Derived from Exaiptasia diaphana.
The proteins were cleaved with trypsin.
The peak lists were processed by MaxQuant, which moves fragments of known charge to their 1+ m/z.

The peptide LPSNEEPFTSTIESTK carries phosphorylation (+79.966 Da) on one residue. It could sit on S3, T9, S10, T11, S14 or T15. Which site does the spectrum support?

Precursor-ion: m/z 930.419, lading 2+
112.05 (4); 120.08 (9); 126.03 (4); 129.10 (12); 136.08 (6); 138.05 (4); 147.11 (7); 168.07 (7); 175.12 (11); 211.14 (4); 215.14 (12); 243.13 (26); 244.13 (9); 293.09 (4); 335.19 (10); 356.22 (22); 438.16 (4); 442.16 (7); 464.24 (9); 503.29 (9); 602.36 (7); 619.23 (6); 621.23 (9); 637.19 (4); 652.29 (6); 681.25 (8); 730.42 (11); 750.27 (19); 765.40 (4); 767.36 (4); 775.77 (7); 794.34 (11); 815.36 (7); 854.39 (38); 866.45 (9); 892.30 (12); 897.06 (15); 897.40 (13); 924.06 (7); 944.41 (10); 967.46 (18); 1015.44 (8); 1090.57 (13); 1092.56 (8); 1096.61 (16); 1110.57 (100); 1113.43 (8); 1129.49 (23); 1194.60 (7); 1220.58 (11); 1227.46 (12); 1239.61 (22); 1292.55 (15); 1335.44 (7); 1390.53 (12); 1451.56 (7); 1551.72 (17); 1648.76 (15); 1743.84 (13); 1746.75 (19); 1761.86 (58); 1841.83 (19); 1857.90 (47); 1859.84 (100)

Site = S3; peptide = LPS[+79.9663]NEEPFTSTIESTK. S3 accounts for b6+ at 750.27, y10+ at 1110.57 and y11+ at 1239.61, which T9 cannot do. The assignment to S3 agrees with b6+ at 750.27, y10+ at 1110.57 and y11+ at 1239.61, while the assignment to S10 does not. There is a fit between b6+ at 750.27, y10+ at 1110.57 and y11+ at 1239.61 and S3, and none between b6+ at 750.27, y10+ at 1110.57 and y11+ at 1239.61 and T11.

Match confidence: almost certain
Fragment annotation:
120.08 → imm F
129.10 → y1-H2O+
147.11 → y1+
211.14 → b2+
335.19 → y3+
464.24 → y4+
621.23 → b5+
637.19 → PS[+79.9663]NEE internal
652.29 → b6-H3PO4+
750.27 → b6+
765.40 → y7+
866.45 → y8+
1092.56 → y10-H2O+
1110.57 → y10+
1239.61 → y11+
1551.72 → y14-H3PO4+
1648.76 → y15-H3PO4+
1746.75 → y15+
1859.84 → parent+